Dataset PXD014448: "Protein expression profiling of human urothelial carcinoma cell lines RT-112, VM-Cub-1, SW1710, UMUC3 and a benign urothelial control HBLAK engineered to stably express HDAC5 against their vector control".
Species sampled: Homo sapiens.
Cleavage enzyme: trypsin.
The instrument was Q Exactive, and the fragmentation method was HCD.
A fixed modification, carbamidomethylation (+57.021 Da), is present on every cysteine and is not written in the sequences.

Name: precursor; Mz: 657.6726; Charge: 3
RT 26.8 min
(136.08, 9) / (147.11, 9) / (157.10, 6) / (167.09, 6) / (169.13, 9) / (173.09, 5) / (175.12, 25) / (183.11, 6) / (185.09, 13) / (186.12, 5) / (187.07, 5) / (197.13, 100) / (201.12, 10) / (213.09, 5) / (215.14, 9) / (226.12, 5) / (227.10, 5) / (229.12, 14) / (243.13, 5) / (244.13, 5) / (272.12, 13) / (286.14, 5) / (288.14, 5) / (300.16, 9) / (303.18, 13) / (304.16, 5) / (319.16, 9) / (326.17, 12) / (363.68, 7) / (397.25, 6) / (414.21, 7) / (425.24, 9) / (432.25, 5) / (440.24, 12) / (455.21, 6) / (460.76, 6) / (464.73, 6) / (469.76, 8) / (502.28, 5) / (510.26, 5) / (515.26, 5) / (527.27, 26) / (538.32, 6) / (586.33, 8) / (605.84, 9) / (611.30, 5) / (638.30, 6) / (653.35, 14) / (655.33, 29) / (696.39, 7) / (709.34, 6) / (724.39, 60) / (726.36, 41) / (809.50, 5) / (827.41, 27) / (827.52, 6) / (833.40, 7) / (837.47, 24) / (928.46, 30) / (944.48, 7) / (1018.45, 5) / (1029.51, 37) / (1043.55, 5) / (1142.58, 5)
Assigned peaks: 175.12 (y1) | 303.18 (y2) | 440.24 (y3) | 527.27 (y4) | 655.33 (y5) | 726.36 (y6) | 363.68 (y6 2+) | 827.41 (y7) | 414.21 (y7 2+) | 928.46 (y8) | 464.73 (y8 2+) | 157.10 (b1) | 1043.55 (b9) | 638.30 (y5-NH3) | 319.16 (y5-H2O 2+) | 709.34 (y6-NH3) | 300.16 (int DAI)
ID: [Carbamyl]-IIEVVDAIM[Oxidation]TTAQSHQR
Estimated probability: 0.90
Not ruled out: none
PTMs: carbamylation on the N-terminus and oxidation on M9; Chemical formula: C82H139N25O29S; Monoisotopic mass: 1969.9891 Da; Explained intensity: 33%; Cleavages seen: 9 of 16; Protein: ATP-dependent 6-phosphofructokinase, platelet type (PFKP, Q01813); Location: 194-210; Protein's organism: Homo sapiens; Observed mass: 1969.996 Da; Residues whose order the peaks leave open: I2-M9